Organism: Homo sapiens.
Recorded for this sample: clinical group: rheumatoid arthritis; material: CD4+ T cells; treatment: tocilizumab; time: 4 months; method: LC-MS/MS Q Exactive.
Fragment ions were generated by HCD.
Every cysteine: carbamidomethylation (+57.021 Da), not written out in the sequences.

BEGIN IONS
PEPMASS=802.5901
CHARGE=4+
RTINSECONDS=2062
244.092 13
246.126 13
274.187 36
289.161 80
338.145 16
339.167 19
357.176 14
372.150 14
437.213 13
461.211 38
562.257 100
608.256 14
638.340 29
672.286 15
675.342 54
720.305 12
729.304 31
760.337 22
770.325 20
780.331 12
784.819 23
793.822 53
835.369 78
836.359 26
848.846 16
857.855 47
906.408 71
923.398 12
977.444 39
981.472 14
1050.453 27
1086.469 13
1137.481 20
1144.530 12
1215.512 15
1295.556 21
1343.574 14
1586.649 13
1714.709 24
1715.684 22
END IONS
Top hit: EAHVDAHYYEQNEQPTGTCAACITGDNR
How sure: firm
Calculated mass: 3206.3418 Da
Precursor mass error: -3.3 ppm
Intensity explained: 79%
Species: Homo sapiens
Order not fixed by the main ion series: E1-H3, D5-H7, P15-T16, G17-T18, G25-D26, N27-R28
Ions assigned: int(NE) (244.092), y2 (289.161), b3 (338.145), int(PTGT) (357.176), int(EQN) (372.150), b4 (437.213), y4 (461.211), y5 (562.257), b10^2 (608.256), b11^2 (672.286), y6 (675.342), b12-18^2 (720.305), b12^2 (729.304), b7 (760.337), b13-18^2 (784.819), b13^2 (793.822), y7 (835.369), b14-18^2 (848.846), b14^2 (857.855), y8 (906.408), b8 (923.398), y9 (977.444), b9 (1086.469), y10 (1137.481), b10 (1215.512), y12 (1295.556), b11 (1343.574), b13 (1586.649), b14 (1714.709)